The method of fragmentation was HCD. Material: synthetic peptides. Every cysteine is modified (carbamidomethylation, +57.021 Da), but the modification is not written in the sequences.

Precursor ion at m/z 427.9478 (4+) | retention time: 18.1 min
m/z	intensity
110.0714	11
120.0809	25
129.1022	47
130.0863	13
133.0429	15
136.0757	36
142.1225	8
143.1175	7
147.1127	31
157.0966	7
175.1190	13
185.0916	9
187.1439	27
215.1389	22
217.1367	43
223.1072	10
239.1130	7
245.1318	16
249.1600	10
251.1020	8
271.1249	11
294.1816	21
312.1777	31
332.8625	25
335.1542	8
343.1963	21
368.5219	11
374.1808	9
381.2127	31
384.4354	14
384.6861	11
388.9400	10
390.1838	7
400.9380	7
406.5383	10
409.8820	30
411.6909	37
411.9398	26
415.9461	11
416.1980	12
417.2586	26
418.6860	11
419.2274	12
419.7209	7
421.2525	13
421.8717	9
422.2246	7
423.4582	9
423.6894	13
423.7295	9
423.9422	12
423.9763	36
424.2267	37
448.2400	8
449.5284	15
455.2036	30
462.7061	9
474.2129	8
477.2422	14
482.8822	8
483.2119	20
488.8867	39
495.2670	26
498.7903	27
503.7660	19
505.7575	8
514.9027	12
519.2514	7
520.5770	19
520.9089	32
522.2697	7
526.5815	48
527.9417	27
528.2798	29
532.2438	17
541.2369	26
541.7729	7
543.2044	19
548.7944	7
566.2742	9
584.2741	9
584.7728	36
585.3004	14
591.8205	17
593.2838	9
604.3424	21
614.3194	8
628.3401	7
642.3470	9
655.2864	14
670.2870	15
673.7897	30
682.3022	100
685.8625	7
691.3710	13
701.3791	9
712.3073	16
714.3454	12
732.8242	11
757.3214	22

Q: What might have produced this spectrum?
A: MLTPRHCTGNCSFK (99%)

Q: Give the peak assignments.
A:
- 147.1127: y1
- 294.1816: y2
- 381.2127: y3
- 271.1249: y4++
- 655.2864: y5
- 712.3073: y6
- 682.3022: y11++
- 455.2036: y11+++
- 732.8242: y12++
- 488.8867: y12+++
- 526.5815: y13+++
- 245.1318: b2
- 584.7728: b10++
- 390.1838: b10+++
- 129.1022: y1-H2O
- 130.0863: y1-NH3
- 673.7897: y11-NH3++
- 217.1367: a2
- 423.6894: prec-NH3++++
- 110.0714: imm H
- 120.0809: imm F
- 133.0429: imm C(cam)
- 423.9422: prec-NH3++++ isotope

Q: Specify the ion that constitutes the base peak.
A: The peak at m/z 682.3022 belongs to y11++, i.e. the last 11 residues (PRHCTGNCSFK), charge 2+.